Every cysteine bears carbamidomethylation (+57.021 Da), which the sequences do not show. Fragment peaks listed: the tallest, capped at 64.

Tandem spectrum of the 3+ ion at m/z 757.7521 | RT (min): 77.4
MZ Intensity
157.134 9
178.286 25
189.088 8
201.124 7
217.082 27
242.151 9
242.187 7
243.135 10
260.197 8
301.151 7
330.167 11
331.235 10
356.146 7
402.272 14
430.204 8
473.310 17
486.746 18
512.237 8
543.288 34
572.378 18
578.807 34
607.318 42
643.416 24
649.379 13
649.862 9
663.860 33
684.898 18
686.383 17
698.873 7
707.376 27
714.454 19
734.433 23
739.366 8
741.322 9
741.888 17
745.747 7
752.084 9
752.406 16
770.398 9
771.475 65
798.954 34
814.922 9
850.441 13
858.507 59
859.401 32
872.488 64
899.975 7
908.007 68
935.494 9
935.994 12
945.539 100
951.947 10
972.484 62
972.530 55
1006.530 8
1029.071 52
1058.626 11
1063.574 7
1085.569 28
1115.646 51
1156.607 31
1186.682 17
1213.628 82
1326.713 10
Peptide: RLMEEE(+14.02)GILAGISSGAAVAAALK (confidence 30%) or RLME(+14.02)EEGILAGISSGAAVAAALK (confidence 20%) or RLMEE(+14.02)EGILAGISSGAAVAAALK (confidence 20%) or R(+14.02)LMEEEGILAGISSGAAVAAALK (confidence 10%)
Precursor neutral mass: 2270.234 Da
Annotation for the leading candidate: y11 = 945.54, b11 = 1213.63, y9 = 771.48, b8 = 972.48, y10 = 858.51, y13 = 1115.65, b11(2+) = 607.32, b9(2+) = 543.29, b10(2+) = 578.81, b12(2+) = 663.86, b7 = 859.40, b10 = 1156.61, b9 = 1085.57, b13(2+) = 707.38, y7 = 643.42, y8 = 714.45, b8(2+) = 486.75, y6 = 572.38, y14 = 1186.68, y5 = 473.31, b14-H2O(2+) = 741.89, y4 = 402.27, b17(2+) = 850.44, b19(2+) M+1 = 935.99, b5(2+) = 330.17, y12 = 1058.63, b12 = 1326.71, y3 = 331.24, b15-H2O(2+) = 770.40, b19(2+) = 935.49, precursor-NH3(3+) = 752.08, internal LAG = 242.15, b16(2+) = 814.92, b21(2+) = 1006.53, y2 = 260.20, b7(2+) = 430.20, b18(2+) = 899.98, b3(2+) = 201.12, y2-H2O = 242.19

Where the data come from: The sample is from Escherichia coli. Protein cleavage by trypsin. The mass spectrometer used was Orbitrap Fusion Lumos, with HCD as the fragmentation method.